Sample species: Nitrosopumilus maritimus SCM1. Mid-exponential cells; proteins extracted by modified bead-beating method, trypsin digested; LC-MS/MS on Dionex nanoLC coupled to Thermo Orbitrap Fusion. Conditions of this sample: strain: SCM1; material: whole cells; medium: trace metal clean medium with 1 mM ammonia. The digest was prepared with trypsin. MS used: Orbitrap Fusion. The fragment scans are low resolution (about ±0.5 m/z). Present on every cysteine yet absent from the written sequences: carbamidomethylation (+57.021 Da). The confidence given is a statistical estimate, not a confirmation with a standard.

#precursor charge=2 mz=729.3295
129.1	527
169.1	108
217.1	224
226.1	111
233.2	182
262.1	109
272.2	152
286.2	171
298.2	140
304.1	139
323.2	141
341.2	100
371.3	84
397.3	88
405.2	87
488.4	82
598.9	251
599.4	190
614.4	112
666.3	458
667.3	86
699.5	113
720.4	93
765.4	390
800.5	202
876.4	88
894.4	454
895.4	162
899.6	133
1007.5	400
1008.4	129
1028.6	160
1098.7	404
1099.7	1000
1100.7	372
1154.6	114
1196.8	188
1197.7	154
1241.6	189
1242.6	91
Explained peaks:
m/z 262.1: y2 +DK
m/z 666.3: y6
m/z 765.4: y7 +V
m/z 894.4: y8 +E
m/z 1007.5: y9 +L
m/z 1154.6: y10 +F
m/z 1241.6: y11 +S
m/z 217.1: b2 +TD
m/z 304.1: b3 +S
m/z 129.1: y1-H2O
m/z 876.4: y8-H2O
m/z 286.2: b3-H2O
m/z 720.4: precursor-H2O(2+)
m/z 667.3: y6 13C
m/z 895.4: y8 13C
m/z 1008.4: y9 13C
m/z 1242.6: y11 13C
Best match: TDSFLEVGSEMDK (near certain)
Formula: C61H96N14O25S
Calculated monoisotopic mass: 1456.6392 Da
Intensity explained: 46%
Protein: Chemotaxis protein (Nmar_0445, A9A5E2)
Protein positions: 179-191
Taxon: Nitrosopumilus maritimus
Measured neutral mass: 1456.644 Da
Stretches of unproven order: T1-D2, G8-M11, D12-K13